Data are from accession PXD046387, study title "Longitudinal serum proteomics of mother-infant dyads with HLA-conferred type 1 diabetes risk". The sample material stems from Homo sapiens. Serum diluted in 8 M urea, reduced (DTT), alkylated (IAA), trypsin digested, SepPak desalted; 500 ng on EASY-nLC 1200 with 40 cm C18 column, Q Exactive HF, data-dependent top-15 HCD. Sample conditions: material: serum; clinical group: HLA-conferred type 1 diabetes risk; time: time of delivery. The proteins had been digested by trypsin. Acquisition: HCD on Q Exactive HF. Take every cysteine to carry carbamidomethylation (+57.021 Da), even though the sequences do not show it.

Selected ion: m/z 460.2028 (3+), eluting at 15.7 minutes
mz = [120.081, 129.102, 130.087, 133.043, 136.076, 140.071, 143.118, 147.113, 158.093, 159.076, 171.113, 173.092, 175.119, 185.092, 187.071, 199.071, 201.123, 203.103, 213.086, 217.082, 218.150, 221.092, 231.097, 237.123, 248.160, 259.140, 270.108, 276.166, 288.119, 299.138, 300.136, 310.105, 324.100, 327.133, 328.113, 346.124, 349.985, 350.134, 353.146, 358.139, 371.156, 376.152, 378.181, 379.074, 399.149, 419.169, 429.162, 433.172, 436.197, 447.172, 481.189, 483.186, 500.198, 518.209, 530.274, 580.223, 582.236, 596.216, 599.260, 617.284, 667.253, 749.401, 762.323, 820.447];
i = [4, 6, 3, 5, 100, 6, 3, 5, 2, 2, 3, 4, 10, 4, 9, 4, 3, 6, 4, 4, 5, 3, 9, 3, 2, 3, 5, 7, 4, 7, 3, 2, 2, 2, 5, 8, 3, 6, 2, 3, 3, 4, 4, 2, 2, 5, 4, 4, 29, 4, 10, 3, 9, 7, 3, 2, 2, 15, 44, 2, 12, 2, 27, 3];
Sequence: TEDTAVYYCTR 99%
PTMs: only the fixed ones | Precursor mass error: -0.4 ppm | Precursor neutral mass: 1377.587 Da | Residues whose order the peaks leave open: T1-E2
Ion assignments: imm C(cam) = 133.043; imm Y = 136.076; internal AV-CO = 143.118; y1-NH3 = 158.093; internal AV = 171.113; internal TA = 173.092; y1 = 175.119; internal DT-H2O = 199.071; a2 = 203.103; b2-H2O = 213.086; internal DT = 217.082; b2 = 231.097; y2-NH3 = 259.140; internal DTA-H2O = 270.108; y2 = 276.166; internal DTA = 288.119; internal YY-CO = 299.138; y4^2+ = 300.136; internal YC = 324.100; internal YY = 327.133; b3-H2O = 328.113; b3 = 346.124; y3-NH3 = 419.169; b4-H2O = 429.162; y3 = 436.197; b4 = 447.172; b5-H2O = 500.198; b5 = 518.209; y4-NH3 = 582.236; y4 = 599.260; y5 = 762.323